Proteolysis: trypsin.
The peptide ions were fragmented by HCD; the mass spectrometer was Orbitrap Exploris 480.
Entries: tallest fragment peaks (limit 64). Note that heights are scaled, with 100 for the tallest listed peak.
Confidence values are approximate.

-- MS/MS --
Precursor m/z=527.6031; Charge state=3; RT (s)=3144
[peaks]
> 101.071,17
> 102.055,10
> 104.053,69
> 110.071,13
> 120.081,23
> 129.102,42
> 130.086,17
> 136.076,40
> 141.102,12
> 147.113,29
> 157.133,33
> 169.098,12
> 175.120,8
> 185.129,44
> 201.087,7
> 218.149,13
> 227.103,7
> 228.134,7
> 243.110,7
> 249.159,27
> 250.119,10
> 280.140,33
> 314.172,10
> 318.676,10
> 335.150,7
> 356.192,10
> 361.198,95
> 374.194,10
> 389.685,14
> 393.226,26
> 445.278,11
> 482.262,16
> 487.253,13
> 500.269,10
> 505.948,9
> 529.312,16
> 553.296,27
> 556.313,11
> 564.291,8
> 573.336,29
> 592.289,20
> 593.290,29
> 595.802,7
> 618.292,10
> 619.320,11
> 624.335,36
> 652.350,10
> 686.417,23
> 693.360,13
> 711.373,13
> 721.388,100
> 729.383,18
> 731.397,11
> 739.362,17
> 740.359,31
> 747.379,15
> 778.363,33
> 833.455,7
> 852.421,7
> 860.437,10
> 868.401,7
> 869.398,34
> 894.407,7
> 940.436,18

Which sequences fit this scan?
ELKEATGMPAATSFK
Conf.: 0.99
Alternative assignments: none close

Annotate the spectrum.
a1 at 102.055, imm(M) at 104.053, imm(F) at 120.081, y1-H2O at 129.102, y1-NH3 at 130.086, y1 at 147.113, b7-H2O(2+) at 356.192, y7(2+) at 361.198, y4 at 482.262, b4 at 500.269, y5 at 553.296, b12-NH3(2+) at 592.289, y6 at 624.335, b7-H2O at 711.373, y7 at 721.388, b7 at 729.383, y8 at 852.421, b9-NH3 at 940.436
Likely also present: AAHLPEQM(ox)IQNIAK, charge 3, m/z 527.28; its peaks: y2 at 218.149, b3 at 280.140, b4 at 393.226, y4 at 445.278, y5 at 573.336, b6 at 619.320, y6 at 686.417, b7 at 747.379, y7 at 833.455